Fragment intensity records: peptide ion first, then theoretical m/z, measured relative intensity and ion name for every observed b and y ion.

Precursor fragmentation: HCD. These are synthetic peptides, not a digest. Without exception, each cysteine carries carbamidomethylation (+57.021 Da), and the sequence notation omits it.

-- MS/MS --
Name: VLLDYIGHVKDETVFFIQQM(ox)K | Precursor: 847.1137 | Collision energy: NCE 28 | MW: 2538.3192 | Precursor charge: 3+
                mz Relative intensity         annotation
--------------------------------------------------------
          147.1128                 62                 y1
          213.1598               1000                 b2
          294.1482                120                 y2
          326.2438                140                 b3
          422.2068                120                 y3
          441.2708                186                 b4
          479.2468                113             y7(2+)
          550.2654                238                 y4
          604.3341                 77                 b5
          627.3481                 97            b11(2+)
          663.3494                283                 y5
          691.8694                100            b12(2+)
          717.4182                 83                 b6
          742.3932                179            b13(2+)
          791.9274                171            b14(2+)
          810.4178                489                 y6
          814.9213                191            y13(2+)
          865.4616                120            b15(2+)
          911.4985                 85                 b8
          911.9614                246            y15(2+)
          957.4863                657                 y7
          968.5035                276            y16(2+)
         1050.0352                122            y17(2+)
         1056.5547                234                 y8
         1107.5486                413            y18(2+)
         1164.0907                575            y19(2+)

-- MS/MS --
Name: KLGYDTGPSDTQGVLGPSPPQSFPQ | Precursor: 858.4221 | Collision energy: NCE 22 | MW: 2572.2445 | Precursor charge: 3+
                mz Relative intensity         annotation
--------------------------------------------------------
          147.0764                 25                 y1
          244.1292               1000                 y2
          391.1976                 26                 y3
          577.2980                 12                 b5
          660.8069                 18            b13(2+)
          710.3412                 86            b14(2+)
          735.3672                 22                 b7
          766.8832                 91            b15(2+)
          795.3939                 77            b16(2+)
          800.3937                 94                 y7
          984.4785                109                 y9
          984.4891                109            b20(2+)
         1041.5000                150                y10
         1154.5841                 63                y11
         1165.5686                148            b23(2+)

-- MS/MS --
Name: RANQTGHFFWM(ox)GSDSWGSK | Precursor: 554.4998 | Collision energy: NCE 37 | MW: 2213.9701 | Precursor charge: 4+
                mz Relative intensity         annotation
--------------------------------------------------------
          147.1128                572                 y1
          234.1448                209                 y2
          291.1663                391                 y3
          342.1884                119                 b3
          383.1912               1000             b7(2+)
          456.7254                682             b8(2+)
          470.2470                160                 b4
          477.2456                208                 y4
          530.2596                440             b9(2+)
          564.2776                285                 y5
          571.2947                113                 b5
          623.2993                230            b10(2+)
          628.3162                389                 b6
          679.3046                274                 y6
          765.3751                381                 b7
          823.3581                363                 y8
          826.3572                 89            b14(2+)
          912.4435                139                 b8

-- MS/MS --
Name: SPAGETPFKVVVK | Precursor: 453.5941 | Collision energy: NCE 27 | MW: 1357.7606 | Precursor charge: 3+
                mz Relative intensity         annotation
--------------------------------------------------------
          147.1128                155                 y1
          173.1284                  9             y3(2+)
          185.0921                253                 b2
          246.1812                 70                 y2
          256.1292                 74                 b3
          286.7101                 11             y5(2+)
          313.1506                 18                 b4
          345.2496                 34                 y3
          408.7707                124             y7(2+)
          442.1932                 25                 b5
          444.3181                 51                 y4
          458.2322                  4             b9(2+)
          459.2946                162             y8(2+)
          507.7664                 31            b10(2+)
          523.8159                 19             y9(2+)
          543.2409                 16                 b6
          552.3266                421            y10(2+)
          557.3006                 20            b11(2+)
          572.4130                 39                 y5
          587.8452               1000            y11(2+)
          606.8348                  8            b12(2+)
          636.3715                144            y12(2+)
          719.4814                 33                 y6
          787.3621                 13                 b8
          816.5342                192                 y7
          915.4570                  8                 b9
          917.5818                 31                 y8
         1014.5255                 12                b10
         1046.6245                  3                 y9
         1103.6459                 10                y10
         1113.5939                  4                b11

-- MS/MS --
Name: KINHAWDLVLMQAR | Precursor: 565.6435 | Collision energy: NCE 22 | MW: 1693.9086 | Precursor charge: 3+
                mz Relative intensity         annotation
--------------------------------------------------------
          175.1190                 17                 y1
          246.1561                 19                 y2
          253.1312                 19             y4(2+)
          282.6663                 11             b5(2+)
          309.6732                 82             y5(2+)
          359.2074                 36             y6(2+)
          374.2146                 90                 y3
          375.7059                 42             b6(2+)
          415.7495                 12             y7(2+)
          433.2194                135             b7(2+)
          473.2629                  7             y8(2+)
          489.7614                389             b8(2+)
          493.2881                 14                 b4
          505.2551                320                 y4
          539.2957                608             b9(2+)
          564.3253                 24                 b5
          566.3026               1000             y9(2+)
          595.8376                226            b10(2+)
          618.3392                550                 y5
          661.3579                 41            b11(2+)
          670.3506                 12            y11(2+)
          717.4076                174                 y6
          725.3872                 20            b12(2+)
          727.3721                 22            y12(2+)
          750.4045                 13                 b6
          760.9058                 13            b13(2+)
          783.9141                 28            y13(2+)
          830.4917                 43                 y7
          865.4315                 35                 b7
          945.5186                 43                 y8
          978.5156                 80                 b8
         1077.5840                 61                 b9
         1131.5979                  8                 y9
         1190.6681                 10                b10

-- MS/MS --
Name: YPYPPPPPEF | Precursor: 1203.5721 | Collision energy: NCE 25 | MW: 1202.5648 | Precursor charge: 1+
                mz Relative intensity         annotation
--------------------------------------------------------
          261.1234                 27                 b2
          392.1816                 12                 y3
          424.1867                  8                 b3
          489.2344                 80                 y4
          521.2394                 56                 b4
          586.2871                415                 y5
          618.2922                 87                 b5
          683.3399                494                 y6
          715.3450                 88                 b6
          780.3926               1000                 y7
          812.3978                 27                 b7
          943.4560                212                 y8
         1038.4932                 30                 b9
         1040.5088                 19                 y9

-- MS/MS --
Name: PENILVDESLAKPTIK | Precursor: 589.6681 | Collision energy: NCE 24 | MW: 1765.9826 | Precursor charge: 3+
                mz Relative intensity         annotation
--------------------------------------------------------
          147.1128                243                 y1
          227.1026                433                 b2
          260.1969                 52                 y2
          341.1456                230                 b3
          385.7604                 92             y7(2+)
          429.2764                162             y8(2+)
          454.2296                218                 b4
          458.2973                102                 y4
          493.7977                228             y9(2+)
          551.3112                186            y10(2+)
          567.3137                172                 b5
          586.3923                115                 y5
          600.8453                344            y11(2+)
          657.3874                682            y12(2+)
          666.3821                178                 b6
          713.9294                202            y13(2+)
          754.4037                 60            b14(2+)
          770.5134                 87                 y7
          770.9509               1000            y14(2+)
          781.4091                149                 b7
          835.4722                383            y15(2+)
          857.5455                 83                 y8
          910.4517                 47                 b8
          997.4836                 45                 b9
         1101.6150                 90                y10
         1200.6835                 41                y11

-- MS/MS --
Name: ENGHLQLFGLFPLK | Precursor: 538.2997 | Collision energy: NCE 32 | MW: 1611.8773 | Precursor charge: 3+
                mz Relative intensity         annotation
--------------------------------------------------------
          147.1128                275                 y1
          340.1616                 57             b6(2+)
          357.2496                865                 y3
          504.3181                357                 y4
          617.4021                103                 y5
          674.4236               1000                 y6
          679.3158                215                 b6
          792.3999                116                 b7
          821.4920                422                 y7
          996.4897                 78                 b9

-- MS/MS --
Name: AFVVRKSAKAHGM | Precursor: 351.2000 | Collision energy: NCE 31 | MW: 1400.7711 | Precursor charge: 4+
                mz Relative intensity         annotation
--------------------------------------------------------
          150.0583                197                 y1
          207.0798                158                 y2
          219.1128                 77                 b2
          272.1390                 16             y5(2+)
          307.6576                 18             y6(2+)
          344.1387                239                 y3
          351.1736                 79             y7(2+)
          362.2063                 53            y10(3+)
          395.2291                486            y11(3+)
          415.1758                113                 y4
          415.2211                 14             y8(2+)
          444.2519                285            y12(3+)
          493.2716                130             y9(2+)
          542.8058               1000            y10(2+)
          592.3400                481            y11(2+)
          614.3079                 47                 y6
          701.3399                 43                 y7
          829.4349                 24                 y8

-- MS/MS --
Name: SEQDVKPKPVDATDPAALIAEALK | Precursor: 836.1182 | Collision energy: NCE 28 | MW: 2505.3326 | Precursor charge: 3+
                mz Relative intensity         annotation
--------------------------------------------------------
          147.1128                 60                 y1
          217.0819                189                 b2
          260.1969                 56                 y2
          331.2340                 71                 y3
          345.1405                 94                 b3
          460.1674                238                 b4
          460.2766                 49                 y4
          498.8080                471            y10(2+)
          505.2693                 12             b9(2+)
          531.3137                105                 y5
          554.8035                 37            b10(2+)
          556.3215                 31            y11(2+)
          559.2358                212                 b5
          606.8453                  5            y12(2+)
          612.3170                140            b11(2+)
          644.3978                123                 y6
          647.8355                108            b12(2+)
          687.3308                 15                 b6
          698.3594                 88            b13(2+)
          755.8728               1000            b14(2+)
          757.4818                115                 y7
          784.3835                 13                 b7
          797.9380                 77            y16(2+)
          804.3992                 19            b15(2+)
          828.5189                156                 y8
          839.9178                 62            b16(2+)
          861.9855                 14            y17(2+)
          875.4363                 67            b17(2+)
          899.5560                 76                 y9
          910.5118                 96            y18(2+)
          912.4785                 61                 b8
          931.9783                 70            b18(2+)
          974.5593                 94            y19(2+)
          988.5204                 27            b19(2+)
          996.6088                663                y10
         1024.0935                 43            y20(2+)
         1081.6069                 52            y21(2+)
         1088.5602                 15            b21(2+)
         1108.5997                 20                b10
         1111.6357                162                y11
         1124.0789                 14            b22(2+)
         1145.6362                 24            y22(2+)
         1180.6208                 10            b23(2+)
         1212.6835                 97                y12
         1223.6266                 15                b11
         1283.7206                 50                y13
         1294.6637                 21                b12
         1395.7114                 20                b13
         1398.7474                 45                y14
         1510.7384                 85                b14
         1594.8687                  9                y16

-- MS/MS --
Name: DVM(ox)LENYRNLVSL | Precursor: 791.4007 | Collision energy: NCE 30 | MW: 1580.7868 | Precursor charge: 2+
                mz Relative intensity         annotation
--------------------------------------------------------
          132.1019                190                 y1
          215.1026                361                 b2
          219.1339                840                 y2
          318.2024                 56                 y3
          362.1380               1000                 b3
          475.2221                136                 b4
          519.2397                 86             b8(2+)
          576.2611                250             b9(2+)
          604.2647                 94                 b5
          632.8032                208            b10(2+)
          701.4304                124                 y6
          718.3076                 32                 b6
          864.4938                141                 y7
          881.3710                 32                 b7
          978.5367                343                 y8
         1037.4720                 82                 b8
         1107.5793                342                 y9
         1151.5150                362                 b9
         1220.6633                349                y10
         1264.5990                318                b10
         1363.6675                200                b11
         1367.6987                 30                y11

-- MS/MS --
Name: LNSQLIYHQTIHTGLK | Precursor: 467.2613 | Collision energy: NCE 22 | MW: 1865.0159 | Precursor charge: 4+
                mz Relative intensity         annotation
--------------------------------------------------------
          147.1128                 29                 y1
          228.1343                259                 b2
          278.1661                 22             y5(2+)
          315.1663                 32                 b3
          345.5296                 10             y9(3+)
          399.8840                 56            y10(3+)
          418.2660                 37                 y4
          437.5787                 78            y11(3+)
          443.2249                 37                 b4
          449.2613                 12             y8(2+)
          475.2734                176            y12(3+)
          517.7907                120             y9(2+)
          517.9596                 41            y13(3+)
          536.2827                 30            b14(3+)
          546.9703               1000            y14(3+)
          555.3250                 56                 y5
          556.3090                 49                 b5
          573.9774                102            b15(3+)
          584.9846                636            y15(3+)
          599.3224                356            y10(2+)
          599.8144                153            b10(2+)
          655.8644                360            y11(2+)
          656.3564                181            b11(2+)
          668.4090                 13                 y6
          712.4064                835            y12(2+)
          769.4567                 27                 y7
          776.4357                125            y13(2+)
          819.9517                 46            y14(2+)
          897.5153                 24                 y8

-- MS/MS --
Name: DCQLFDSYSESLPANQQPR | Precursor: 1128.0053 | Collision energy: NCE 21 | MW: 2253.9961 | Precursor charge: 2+
                mz Relative intensity         annotation
--------------------------------------------------------
          175.1190                  7                 y1
          272.1717                130                 y2
          276.0649                  9                 b2
          400.2303                 68                 y3
          404.1234                 72                 b3
          517.2075                111                 b4
          528.2889                 39                 y4
          642.3318                 53                 y5
          664.2759                 75                 b5
          713.3689                 17                 y6
          779.3029                 50                 b6
          810.4217               1000                 y7
          866.3349                 44                 b7
          869.9052                 10            y15(2+)
          923.5057                 82                 y8
          926.4472                  6            y16(2+)
          990.4765                 20            y17(2+)
         1010.5378                130                 y9
         1029.3982                 74                 b8
         1116.4303                 34                 b9
         1139.5803                 50                y10
         1226.6124                160                y11
         1245.4729                 47                b10
         1332.5049                 47                b11
         1389.6757                 56                y12
         1445.5890                106                b12
         1476.7078                 49                y13
         1591.7347                 80                y14
         1613.6788                  6                b14
         1738.8031                 35                y15
         1851.8872                  8                y16
         1855.7803                  8                b16
         1983.8389                  7                b17

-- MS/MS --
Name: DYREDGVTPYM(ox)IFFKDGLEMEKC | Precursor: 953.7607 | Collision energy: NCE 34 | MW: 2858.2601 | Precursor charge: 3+
                mz Relative intensity         annotation
--------------------------------------------------------
          179.0485                953                 y1
          279.0975                122                 b2
          307.1435                608                 y2
          418.1827                110             b7(2+)
          436.1860                180                 y3
          468.7065                 92             b8(2+)
          517.2329                131             b9(2+)
          564.2413                105                 b4
          567.2265                119                 y4
          672.2823                 91            b11(2+)
          679.2682                373                 b5
          736.2897                203                 b6
          835.3581                489                 b7
          866.3746                102                 y7
          936.4058               1000                 b8
          981.4016                198                 y8
         1109.4966                135                 y9
         1196.5219                239                b10
         1256.5649                148                y10
         1343.5573                 90                b11
         1403.6334                101                y11